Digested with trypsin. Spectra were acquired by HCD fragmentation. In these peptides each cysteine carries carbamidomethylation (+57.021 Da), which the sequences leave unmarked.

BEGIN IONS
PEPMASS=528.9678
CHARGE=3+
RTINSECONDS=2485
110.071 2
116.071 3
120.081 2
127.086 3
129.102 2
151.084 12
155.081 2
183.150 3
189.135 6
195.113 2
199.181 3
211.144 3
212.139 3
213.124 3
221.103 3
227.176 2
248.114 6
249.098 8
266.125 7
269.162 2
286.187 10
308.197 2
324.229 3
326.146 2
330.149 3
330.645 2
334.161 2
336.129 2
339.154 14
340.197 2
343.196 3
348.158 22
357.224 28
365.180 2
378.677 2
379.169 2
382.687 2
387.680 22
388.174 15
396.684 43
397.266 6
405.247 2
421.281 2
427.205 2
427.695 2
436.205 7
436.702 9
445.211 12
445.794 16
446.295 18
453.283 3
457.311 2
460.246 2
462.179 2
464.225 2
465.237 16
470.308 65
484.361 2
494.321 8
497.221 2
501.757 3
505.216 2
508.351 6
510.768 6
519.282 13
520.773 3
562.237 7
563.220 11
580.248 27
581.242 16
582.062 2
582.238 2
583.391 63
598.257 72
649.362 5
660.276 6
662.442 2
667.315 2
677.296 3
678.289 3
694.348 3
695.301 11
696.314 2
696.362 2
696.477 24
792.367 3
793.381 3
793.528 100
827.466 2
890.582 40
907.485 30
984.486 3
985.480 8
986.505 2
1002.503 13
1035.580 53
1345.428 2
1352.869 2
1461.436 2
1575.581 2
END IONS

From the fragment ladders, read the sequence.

The 3+ precursor ion, m/z 528.9678, has neutral mass 1583.882 Da.

y ions: C-terminus first, starting mass water plus a proton (19.018):
y? 189.135: +170.117 = a mass that would fit A + V, or G + L/I
y? 286.187: +97.052 = P
y? 357.224: +71.037 = A
y? 470.308: +113.084 = L/I
y? 583.391: +113.083 = L/I
y? 696.477: +113.086 = L/I
y? 793.528: +97.051 = P
y? 890.582: +97.054 = P
Subtract the last y ion from the whole peptide (MH+): 694.31 = an unread stretch

b ions: N-terminus first, starting mass one proton (1.007):
b2 266.125: +265.118 = a mass that would fit H + Q
b? 598.257: +332.132 = an unread stretch
b? 792.367: +194.110 = a mass that would fit P + P
b? 1002.503: +210.136 = a mass that would fit L/I + P

Between the cleavages of b 598.257 and y 890.582, by the precursor mass: 97.06 = P

Reading, N- to C-terminus: [265.118 Da][332.132 Da]PPPLLLAP[170.117 Da] (unresolved stretches are given as masses). I and L are not distinguished.

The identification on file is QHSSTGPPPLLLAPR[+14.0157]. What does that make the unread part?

Gap 265.118 -> QH (265.117)
Gap 332.132 -> SSTG (332.133)
Gap 170.117 -> R[+14.0157] (170.117)
Whole peptide: calculated 1583.878 Da, measured 1583.882.

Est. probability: 0.99
Annotation: 110.071 [imm(H)], 127.086 [internal GP-CO], 155.081 [internal GP], 183.150 [internal PL-CO], 189.135 [y1], 195.113 [internal PP], 199.181 [internal LL-CO], 211.144 [internal PL], 227.176 [internal LL], 248.114 [b2-H2O], 249.098 [b2-NH3], 266.125 [b2], 269.162 [y2-NH3], 286.187 [y2], 308.197 [internal PPL], 324.229 [internal PLL], 336.129 [b3-NH3], 339.154 [b7-H2O^2+], 340.197 [y3-NH3], 348.158 [b7^2+], 357.224 [y3], 387.680 [b8-H2O^2+], 388.174 [b8-NH3^2+], 396.684 [b8^2+], 397.266 [y7^2+], 405.247 [internal PPPL], 421.281 [internal PPLL], 436.205 [b9-H2O^2+], 436.702 [b9-NH3^2+], 445.211 [b9^2+], 445.794 [y8^2+], 446.295 [y8^2+ M+1], 453.283 [y4-NH3], 470.308 [y4], 494.321 [y9^2+], 501.757 [b10^2+], 508.351 [internal PLLLA], 580.248 [b6-H2O], 583.391 [y5], 598.257 [b6], 677.296 [b7-H2O], 678.289 [b7-NH3], 696.477 [y6], 792.367 [b8], 793.528 [y7], 890.582 [y8], 984.486 [b10-H2O], 985.480 [b10-NH3], 1002.503 [b10]